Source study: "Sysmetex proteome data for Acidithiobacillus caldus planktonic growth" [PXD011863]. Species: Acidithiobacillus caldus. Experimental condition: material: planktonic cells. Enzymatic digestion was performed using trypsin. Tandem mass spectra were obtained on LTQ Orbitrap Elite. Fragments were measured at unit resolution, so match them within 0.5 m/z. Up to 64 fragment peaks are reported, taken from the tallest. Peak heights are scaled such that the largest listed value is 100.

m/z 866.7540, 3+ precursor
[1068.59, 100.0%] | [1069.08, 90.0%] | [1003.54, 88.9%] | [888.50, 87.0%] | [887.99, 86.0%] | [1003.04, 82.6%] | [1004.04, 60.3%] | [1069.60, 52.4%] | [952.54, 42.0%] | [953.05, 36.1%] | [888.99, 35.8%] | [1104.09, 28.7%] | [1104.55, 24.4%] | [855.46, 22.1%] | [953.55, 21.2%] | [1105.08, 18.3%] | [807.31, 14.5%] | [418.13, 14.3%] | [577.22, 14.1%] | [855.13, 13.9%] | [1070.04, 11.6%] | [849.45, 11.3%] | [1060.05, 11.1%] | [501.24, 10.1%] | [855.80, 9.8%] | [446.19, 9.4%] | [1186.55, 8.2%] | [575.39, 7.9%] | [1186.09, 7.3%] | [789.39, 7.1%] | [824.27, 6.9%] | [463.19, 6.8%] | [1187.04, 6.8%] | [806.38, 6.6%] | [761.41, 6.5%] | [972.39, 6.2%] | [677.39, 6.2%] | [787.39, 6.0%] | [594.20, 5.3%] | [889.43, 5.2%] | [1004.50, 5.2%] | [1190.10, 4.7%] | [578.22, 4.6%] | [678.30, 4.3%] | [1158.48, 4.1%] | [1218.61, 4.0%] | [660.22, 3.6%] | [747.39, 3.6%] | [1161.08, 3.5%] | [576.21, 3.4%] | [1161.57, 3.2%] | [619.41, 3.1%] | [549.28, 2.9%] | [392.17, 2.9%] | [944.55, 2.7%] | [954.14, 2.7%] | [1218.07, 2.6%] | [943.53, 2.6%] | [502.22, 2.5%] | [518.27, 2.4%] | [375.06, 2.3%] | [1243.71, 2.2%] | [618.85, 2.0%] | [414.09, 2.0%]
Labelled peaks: y5+ at 619.41, y10++ at 618.85, y12++ at 747.39, y15++ at 887.99, y16++ at 952.54, y17++ at 1003.04, y18++ at 1068.59, y19++ at 1104.09, y20++ at 1161.08, y22++ at 1218.07, b4+ at 392.17, b5+ at 463.19, b6+ at 594.20, b8+ at 824.27, b16++ at 855.13, b4-NH3+ at 375.06, b6-NH3+ at 577.22, b8-NH3+ at 807.31, b5-NH3+ or y7++ at 446.19, b6-NH3+ 13C at 578.22
Candidate: YGGNAMTEPALQEQFARDVTLMR [very high]
Mods: none
Calculated monoisotopic mass: 2597.2366 Da
Intensity explained: 37%
Backbone bonds with an ion: 11 of 22
Source protein: Acetylglutamate kinase (argB, A0A1E7YID4)
Order taken from the database: P9-L11, Q12-E13, Q14-A16, R17-D18, V19-R23